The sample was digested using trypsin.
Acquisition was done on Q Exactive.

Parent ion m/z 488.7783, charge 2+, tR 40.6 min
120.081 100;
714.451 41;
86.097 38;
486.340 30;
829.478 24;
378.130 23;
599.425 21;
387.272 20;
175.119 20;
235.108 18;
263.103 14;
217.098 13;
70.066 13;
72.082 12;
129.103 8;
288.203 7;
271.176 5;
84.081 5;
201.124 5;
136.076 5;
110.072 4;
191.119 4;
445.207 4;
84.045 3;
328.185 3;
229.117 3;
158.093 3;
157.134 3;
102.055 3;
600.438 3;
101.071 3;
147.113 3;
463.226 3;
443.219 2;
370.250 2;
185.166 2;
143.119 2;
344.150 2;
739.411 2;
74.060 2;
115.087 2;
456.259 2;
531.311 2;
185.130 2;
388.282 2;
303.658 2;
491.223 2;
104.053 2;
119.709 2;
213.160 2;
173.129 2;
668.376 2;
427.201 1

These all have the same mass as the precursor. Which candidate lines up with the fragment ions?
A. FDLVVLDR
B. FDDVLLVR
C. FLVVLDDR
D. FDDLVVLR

Candidate D: FDDLVVLR.

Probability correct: 99%
Peak assignments: 175.12 is y1+, 288.20 is y2+, 387.27 is y3+, 486.34 is y4+, 599.43 is y5+, 714.45 is y6+, 829.48 is y7+, 263.10 is b2+, 378.13 is b3+, 158.09 is y1-NH3+, 271.18 is y2-NH3+, 370.25 is y3-NH3+, 235.11 is a2+, 185.17 is LV-CO internal, 201.12 is DL-CO internal, 213.16 is LV internal, 229.12 is DL internal, 328.19 is DLV internal, 72.08 is imm. V, 86.10 is imm. L/I, 120.08 is imm. F